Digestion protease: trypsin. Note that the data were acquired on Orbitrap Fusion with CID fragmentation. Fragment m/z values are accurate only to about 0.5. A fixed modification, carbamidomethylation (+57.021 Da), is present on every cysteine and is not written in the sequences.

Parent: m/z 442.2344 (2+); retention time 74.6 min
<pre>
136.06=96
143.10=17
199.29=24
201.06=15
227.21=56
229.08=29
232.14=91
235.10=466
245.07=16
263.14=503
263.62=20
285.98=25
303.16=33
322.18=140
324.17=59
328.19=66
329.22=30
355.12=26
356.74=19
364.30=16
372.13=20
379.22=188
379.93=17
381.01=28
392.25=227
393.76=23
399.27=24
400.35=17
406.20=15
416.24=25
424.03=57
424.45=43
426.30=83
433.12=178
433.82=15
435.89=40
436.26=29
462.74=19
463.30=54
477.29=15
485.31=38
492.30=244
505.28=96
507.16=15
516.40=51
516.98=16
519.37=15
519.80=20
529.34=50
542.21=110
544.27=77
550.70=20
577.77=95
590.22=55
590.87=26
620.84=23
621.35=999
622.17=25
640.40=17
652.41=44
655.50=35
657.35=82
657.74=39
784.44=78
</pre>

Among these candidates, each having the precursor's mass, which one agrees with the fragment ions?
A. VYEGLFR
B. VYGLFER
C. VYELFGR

VYELFGR, candidate C.

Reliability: 99%
Matched peaks: y2 232.14, y3 379.22, y4 492.30, y5 621.35, y6 784.44, b2 263.14, b3 392.25, b4 505.28, b5 652.41, a2 235.10, prec-H2O^2 433.12, Y immonium 136.06, y5 isotope 622.17